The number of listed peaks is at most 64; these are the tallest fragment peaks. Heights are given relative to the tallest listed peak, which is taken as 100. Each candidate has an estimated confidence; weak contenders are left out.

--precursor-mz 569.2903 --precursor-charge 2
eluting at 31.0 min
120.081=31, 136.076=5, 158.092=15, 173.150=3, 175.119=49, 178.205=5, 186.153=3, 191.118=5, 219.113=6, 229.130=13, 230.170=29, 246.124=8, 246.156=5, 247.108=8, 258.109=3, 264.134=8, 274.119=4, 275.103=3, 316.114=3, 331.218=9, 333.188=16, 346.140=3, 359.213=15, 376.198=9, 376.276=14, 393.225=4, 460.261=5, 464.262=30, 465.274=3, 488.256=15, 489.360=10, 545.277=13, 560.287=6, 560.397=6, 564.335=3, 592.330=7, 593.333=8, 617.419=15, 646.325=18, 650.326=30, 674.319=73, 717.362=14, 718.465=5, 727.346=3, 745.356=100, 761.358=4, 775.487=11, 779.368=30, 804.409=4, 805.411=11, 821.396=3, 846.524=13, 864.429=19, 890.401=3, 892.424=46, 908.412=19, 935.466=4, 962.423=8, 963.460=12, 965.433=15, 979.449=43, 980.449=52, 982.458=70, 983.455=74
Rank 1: [TMT6plex]-EEGEAFAR (confidence 0.99)
PTMs: a TMT 6/10/11-plex tag on the N-terminus | Chemical formula: C46[13C]4H77N12[15N]O17 | Precursor mass error: -0.4 ppm | Intensity explained: 57% | Bonds covered: 7 of 7 | Precursor neutral mass: 1136.566 Da | Residues whose order the peaks leave open: none
Ion assignments:
175.119 y1
246.156 y2
393.225 y3
464.262 y4
650.326 y6
779.368 y7
359.213 b1
488.256 b2
545.277 b3
674.319 b4
745.356 b5
892.424 b6
963.460 b7
158.092 y1-NH3
229.130 y2-NH3
376.198 y3-NH3
761.358 y7-H2O
727.346 b5-H2O
331.218 a1
460.261 a2
646.325 a4
717.362 a5
864.429 a6
935.466 a7
560.287 precursor-H2O^2
191.118 int AF-CO
219.113 int AF
258.109 int GEA
316.114 int EGE
120.081 immonium F
230.170 cleaved tag

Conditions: The sample was taken from Mus musculus. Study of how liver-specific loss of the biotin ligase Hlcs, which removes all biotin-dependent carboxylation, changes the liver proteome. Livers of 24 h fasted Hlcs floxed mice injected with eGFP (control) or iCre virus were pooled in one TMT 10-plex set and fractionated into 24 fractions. Sample details: run type: fraction series; material: liver; genotype: Hlcs floxed; time: 24 h fasted; tmt mix: eGFP-injected control and iCre-injected Hlcs liver knockout; fraction: 20. Protein digestion was performed with trypsin. Peptides were fragmented with HCD and the spectra were recorded on Orbitrap Fusion Lumos.